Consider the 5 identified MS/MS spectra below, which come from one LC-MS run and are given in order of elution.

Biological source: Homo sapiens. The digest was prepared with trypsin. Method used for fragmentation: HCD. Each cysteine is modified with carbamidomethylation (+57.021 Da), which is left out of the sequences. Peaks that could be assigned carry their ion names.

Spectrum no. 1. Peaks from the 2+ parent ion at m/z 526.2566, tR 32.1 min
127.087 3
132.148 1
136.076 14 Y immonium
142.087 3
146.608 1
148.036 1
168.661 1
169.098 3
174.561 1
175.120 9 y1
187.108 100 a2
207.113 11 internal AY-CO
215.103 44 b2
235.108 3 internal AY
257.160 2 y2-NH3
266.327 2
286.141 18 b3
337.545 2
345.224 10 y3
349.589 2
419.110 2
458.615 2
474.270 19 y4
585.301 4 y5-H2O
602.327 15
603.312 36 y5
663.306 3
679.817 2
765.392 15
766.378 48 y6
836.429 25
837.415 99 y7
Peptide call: DVAYQ[Deamidated]EAVR [99%]
Formula: C45H70N12O17
Theoretical neutral mass: 1050.4982 Da
Bonds covered: 6 of 8
Organism: Homo sapiens
Order not fixed by the main ion series: D1-V2, A7-V8

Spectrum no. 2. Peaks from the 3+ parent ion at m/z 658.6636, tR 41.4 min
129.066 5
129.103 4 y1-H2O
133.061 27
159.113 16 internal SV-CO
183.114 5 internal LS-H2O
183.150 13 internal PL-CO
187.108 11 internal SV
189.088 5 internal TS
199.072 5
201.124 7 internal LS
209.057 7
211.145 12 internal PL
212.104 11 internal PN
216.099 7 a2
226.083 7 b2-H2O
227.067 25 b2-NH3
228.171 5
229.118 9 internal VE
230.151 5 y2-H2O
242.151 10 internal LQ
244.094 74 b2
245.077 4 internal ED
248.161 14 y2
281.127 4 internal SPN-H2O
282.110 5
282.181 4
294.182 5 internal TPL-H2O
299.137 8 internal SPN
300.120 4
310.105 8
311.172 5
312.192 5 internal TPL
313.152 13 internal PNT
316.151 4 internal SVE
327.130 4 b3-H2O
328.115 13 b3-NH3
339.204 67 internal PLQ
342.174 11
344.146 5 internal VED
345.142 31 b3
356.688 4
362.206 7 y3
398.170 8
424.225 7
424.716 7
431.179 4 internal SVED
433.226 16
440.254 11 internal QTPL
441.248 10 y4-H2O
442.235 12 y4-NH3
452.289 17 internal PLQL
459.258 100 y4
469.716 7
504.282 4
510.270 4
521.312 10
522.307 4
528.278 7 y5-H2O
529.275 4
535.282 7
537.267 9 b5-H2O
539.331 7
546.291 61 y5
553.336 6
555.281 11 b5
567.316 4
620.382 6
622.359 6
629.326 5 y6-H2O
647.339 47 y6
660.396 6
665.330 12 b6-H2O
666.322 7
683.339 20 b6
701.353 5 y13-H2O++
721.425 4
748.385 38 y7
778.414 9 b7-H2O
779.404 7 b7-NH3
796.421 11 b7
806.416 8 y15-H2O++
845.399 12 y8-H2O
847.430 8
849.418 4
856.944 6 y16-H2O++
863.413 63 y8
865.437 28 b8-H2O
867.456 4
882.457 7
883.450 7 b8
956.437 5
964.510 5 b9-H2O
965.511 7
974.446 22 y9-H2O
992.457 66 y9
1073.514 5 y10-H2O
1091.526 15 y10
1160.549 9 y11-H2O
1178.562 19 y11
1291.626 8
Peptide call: DQTPLQLSVEDTTSPNTK [99%]
Formula: C82H136N22O34
Theoretical neutral mass: 1972.9589 Da
Bonds covered: 14 of 17
Organism: Homo sapiens
Order not fixed by the main ion series: D1-Q2, P4-L5, T17-K18

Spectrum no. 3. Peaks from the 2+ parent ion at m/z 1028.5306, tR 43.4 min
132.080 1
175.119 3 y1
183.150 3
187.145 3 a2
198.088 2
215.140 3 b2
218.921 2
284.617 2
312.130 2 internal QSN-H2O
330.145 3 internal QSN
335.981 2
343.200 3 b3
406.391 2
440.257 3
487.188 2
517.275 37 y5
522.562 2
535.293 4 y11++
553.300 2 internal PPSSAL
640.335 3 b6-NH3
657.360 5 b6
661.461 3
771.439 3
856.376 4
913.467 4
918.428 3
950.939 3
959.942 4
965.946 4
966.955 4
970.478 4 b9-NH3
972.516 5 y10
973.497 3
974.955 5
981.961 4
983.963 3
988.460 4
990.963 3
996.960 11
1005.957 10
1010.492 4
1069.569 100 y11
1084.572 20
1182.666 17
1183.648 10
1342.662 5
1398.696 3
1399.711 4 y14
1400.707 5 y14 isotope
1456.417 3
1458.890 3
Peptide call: TLQSNLGCLPPSSALPSGTR [90%]
Formula: C86H146N26O30S
Theoretical neutral mass: 2055.0419 Da
Bonds covered: 7 of 19
Organism: Homo sapiens
Order not fixed by the main ion series: T1-L2, S4-L6, G7-L9, P11-L15, P16-T19

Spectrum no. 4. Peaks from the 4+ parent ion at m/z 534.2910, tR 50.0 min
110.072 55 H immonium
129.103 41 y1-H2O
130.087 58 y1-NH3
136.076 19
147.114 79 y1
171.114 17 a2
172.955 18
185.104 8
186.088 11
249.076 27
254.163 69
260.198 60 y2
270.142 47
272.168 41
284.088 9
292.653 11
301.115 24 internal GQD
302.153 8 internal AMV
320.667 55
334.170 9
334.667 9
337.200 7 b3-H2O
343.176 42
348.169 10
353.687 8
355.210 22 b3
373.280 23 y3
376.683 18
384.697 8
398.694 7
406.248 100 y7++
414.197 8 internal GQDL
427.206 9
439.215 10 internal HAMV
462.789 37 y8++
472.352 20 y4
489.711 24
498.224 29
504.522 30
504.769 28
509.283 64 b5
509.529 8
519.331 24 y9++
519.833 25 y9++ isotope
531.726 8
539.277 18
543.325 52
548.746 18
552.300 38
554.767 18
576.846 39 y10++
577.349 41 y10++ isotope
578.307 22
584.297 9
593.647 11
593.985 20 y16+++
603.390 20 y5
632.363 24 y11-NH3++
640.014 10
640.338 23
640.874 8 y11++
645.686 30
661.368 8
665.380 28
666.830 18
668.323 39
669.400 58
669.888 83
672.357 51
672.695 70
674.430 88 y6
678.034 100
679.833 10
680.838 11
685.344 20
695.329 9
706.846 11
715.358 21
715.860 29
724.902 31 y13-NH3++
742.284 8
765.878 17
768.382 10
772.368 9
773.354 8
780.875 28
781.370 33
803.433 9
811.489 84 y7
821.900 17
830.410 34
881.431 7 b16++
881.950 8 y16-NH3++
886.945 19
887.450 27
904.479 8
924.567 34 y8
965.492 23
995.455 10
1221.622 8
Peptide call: TPRPGCQGQDLLHAMVLLK [99%]
Formula: C92H156N28O26S2
Theoretical neutral mass: 2133.1187 Da
Bonds covered: 13 of 18
Organism: Homo sapiens
Order not fixed by the main ion series: T1-R3, P4-G5, C6-G8

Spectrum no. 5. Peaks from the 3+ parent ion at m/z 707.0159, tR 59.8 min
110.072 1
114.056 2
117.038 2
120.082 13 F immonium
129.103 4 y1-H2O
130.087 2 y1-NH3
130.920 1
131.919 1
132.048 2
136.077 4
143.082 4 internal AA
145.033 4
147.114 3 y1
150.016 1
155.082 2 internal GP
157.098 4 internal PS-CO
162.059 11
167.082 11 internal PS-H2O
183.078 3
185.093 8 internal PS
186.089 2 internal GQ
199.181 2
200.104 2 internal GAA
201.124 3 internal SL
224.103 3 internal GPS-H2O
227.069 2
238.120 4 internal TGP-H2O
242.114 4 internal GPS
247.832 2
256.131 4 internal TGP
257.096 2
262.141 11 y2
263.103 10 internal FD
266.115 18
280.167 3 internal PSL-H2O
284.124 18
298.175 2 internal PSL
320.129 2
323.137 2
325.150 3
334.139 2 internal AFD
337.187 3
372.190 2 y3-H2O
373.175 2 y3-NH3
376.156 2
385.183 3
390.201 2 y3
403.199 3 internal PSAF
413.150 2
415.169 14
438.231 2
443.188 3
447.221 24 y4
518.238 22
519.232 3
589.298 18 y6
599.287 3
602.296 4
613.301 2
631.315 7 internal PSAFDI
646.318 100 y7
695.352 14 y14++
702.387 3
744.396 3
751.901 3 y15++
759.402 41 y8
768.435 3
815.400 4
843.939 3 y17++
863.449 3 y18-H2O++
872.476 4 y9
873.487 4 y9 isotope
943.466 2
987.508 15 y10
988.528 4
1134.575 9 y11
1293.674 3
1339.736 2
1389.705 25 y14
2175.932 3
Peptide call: [Carbamyl]-ACTGPSLPSAFDILGAAGQDK [90%]
Formula: C90H143N25O32S
Theoretical neutral mass: 2118.0052 Da
Bonds covered: 13 of 20
Organism: Homo sapiens
Order not fixed by the main ion series: A1-G4, P5-S6, P8-A10